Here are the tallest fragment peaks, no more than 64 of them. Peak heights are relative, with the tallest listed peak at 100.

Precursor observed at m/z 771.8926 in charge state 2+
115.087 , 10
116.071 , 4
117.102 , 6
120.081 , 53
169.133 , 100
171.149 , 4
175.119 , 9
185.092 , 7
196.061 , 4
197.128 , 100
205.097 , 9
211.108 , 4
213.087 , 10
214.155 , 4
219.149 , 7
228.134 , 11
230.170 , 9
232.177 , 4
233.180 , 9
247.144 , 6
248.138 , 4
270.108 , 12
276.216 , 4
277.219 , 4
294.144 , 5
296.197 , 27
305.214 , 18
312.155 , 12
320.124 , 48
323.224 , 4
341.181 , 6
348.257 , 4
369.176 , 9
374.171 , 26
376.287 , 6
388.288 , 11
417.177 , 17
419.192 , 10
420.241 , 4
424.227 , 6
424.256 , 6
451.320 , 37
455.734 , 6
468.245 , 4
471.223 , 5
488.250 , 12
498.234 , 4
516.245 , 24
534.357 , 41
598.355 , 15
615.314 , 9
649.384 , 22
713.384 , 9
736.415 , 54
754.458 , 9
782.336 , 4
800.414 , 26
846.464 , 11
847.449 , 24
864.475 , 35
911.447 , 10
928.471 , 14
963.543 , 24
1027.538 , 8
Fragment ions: 451.320 y1, 598.355 y2, 713.384 y3, 800.414 y4, 928.471 y5, 1027.538 y6, 205.097 b2, 320.124 b3, 417.177 b4, 516.245 b5, 615.314 b6, 534.357 y2-CH4SO, 649.384 y3-CH4SO, 736.415 y4-CH4SO, 864.475 y5-CH4SO, 911.447 y5-NH3, 455.734 y5-H2O++, 963.543 y6-CH4SO, 498.234 b5-H2O, 488.250 a5, 270.108 int. GDP, 296.197 int. PVV, 312.155 int. DPV, 369.176 int. GDPV, 424.256 int. PVVQ, 120.081 F immonium, 305.214 intact tag
Likeliest peptide: FGDPVVQSDM(+15.99)K(+304.21)
Certainty: confident
Modified residues: oxidation on M10 and a TMTpro tag on K11
Mass error: -0.9 ppm
Explained intensity: 55%
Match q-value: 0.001
From protein: Heat shock 70 kDa protein 1A (HSPA1A, P0DMV8)
Neutral mass: 1541.771 Da
Order taken from the database: F1-G2

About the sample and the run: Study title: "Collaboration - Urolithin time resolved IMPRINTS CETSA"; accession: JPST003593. Source species: Homo sapiens. Time-resolved IMPRINTS-CETSA was used to profile changes in protein thermal stability and abundance in HEK293 cells treated with urolithin. Cells from three biological replicates treated with DMSO or urolithin for 30 min, 2 h, 6 h and 12 h were heated and multiplexed with TMT16 labels, and each multiplex was fractionated before LC-MS. Experimental condition: strain: HEK293; material: cells; fraction: 2. The protease here was trypsin. Mass spectrometer: Q Exactive. Fragmentation method: HCD.